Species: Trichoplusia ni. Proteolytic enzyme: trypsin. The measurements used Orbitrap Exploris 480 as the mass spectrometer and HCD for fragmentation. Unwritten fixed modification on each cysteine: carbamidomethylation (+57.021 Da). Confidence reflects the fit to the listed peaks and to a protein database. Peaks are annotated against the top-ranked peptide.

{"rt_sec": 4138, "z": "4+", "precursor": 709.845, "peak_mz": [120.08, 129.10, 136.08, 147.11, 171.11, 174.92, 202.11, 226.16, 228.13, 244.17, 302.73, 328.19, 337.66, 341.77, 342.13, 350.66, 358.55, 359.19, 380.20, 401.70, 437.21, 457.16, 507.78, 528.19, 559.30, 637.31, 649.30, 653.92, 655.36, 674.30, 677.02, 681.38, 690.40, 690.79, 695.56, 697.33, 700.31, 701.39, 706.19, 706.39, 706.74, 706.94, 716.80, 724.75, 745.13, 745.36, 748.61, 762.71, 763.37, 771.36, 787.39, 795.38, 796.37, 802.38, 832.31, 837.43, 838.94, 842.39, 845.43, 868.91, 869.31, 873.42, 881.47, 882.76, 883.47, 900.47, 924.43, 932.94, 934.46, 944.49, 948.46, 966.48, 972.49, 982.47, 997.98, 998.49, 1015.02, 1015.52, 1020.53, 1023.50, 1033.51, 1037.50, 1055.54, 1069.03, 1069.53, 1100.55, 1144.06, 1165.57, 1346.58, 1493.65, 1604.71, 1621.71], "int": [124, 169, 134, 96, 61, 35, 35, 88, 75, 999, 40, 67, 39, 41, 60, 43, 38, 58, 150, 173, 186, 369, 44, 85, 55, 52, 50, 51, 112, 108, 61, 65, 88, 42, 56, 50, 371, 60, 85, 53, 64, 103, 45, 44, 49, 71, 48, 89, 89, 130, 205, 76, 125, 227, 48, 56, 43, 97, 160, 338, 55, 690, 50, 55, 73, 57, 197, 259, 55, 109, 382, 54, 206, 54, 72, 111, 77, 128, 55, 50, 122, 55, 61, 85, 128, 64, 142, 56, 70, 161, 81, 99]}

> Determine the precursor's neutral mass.
2835.351 Da, i.e. (m/z − 1.00728) × 4.

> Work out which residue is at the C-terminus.
That is lysine (K).

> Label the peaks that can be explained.
Imm-F: 120.08
y1-18: 129.10
Imm-Y: 136.08
y1: 147.11
internal AV: 171.11
y2-18: 226.16
internal VQ: 228.13
y2: 244.17
internal PED: 342.13
y6^2+: 350.66
y3: 359.19
b8^2+: 401.70
b9^2+: 437.21
internal PEDD: 457.16
b5: 559.30
b13-17^2+: 697.33
y6: 700.31
b7: 745.36
y7: 771.36
y14^2+: 795.38
b8: 802.38
y8: 842.39
a9: 845.43
y15^2+: 868.91
b9: 873.42
y9-17: 924.43
y16^2+: 932.94
a10: 944.49
b17^2+: 948.46
b10: 972.49
y17^2+: 982.47
b18^2+: 997.98
b18^2+ 13C: 998.49
b19^2+: 1033.51
y19-18^2+: 1037.50
b20^2+: 1069.03
b20^2+ 13C: 1069.53
b11: 1100.55

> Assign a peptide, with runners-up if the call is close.
AARPYGEGAVQFYERAEVAAPEDDPK (very strong)

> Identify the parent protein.
ATP synthase subunit gamma (LOC113503155, A0A7E5WKB5), residues 64 to 89.

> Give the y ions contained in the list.
y1, y2, y3, y6, y7, y8, y14, y15, y16 and y17.

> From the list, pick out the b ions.
b5, b7, b8, b9, b10, b11, b17, b18, b19 and b20.

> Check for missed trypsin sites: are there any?
1 missed, following R15.